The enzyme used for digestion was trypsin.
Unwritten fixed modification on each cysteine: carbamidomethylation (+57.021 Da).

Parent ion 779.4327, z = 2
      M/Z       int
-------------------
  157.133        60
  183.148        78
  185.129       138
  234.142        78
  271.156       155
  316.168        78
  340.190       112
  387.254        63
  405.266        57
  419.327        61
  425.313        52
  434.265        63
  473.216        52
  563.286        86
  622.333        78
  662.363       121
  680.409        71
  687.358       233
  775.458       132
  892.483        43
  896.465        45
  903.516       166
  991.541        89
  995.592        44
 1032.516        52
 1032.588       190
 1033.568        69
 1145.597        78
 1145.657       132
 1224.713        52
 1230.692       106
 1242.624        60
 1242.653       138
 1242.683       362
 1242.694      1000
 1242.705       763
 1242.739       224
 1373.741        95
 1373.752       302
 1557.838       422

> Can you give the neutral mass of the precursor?
1556.851 Da, obtained as 2 × (m/z − 1.00728).

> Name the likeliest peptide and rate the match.
LAMPLEQLVETVSK (prob. 99%)

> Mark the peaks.
234.142: y2+; 434.265: y4+; 662.363: y6+; 775.458: y7+; 903.516: y8+; 1145.657: y10+; 1242.694: y11+; 1373.741: y12+; 687.358: y12++; 185.129: b2+; 316.168: b3+; 157.133: a2+; 340.190: PLE internal

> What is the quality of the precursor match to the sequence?
Against the calculated m/z of 779.4315, the error is +1.6 ppm.

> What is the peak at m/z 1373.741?
Peak m/z 1373.741 -> y12+: the last 12 residues (MPLEQLVETVSK), charge 1+.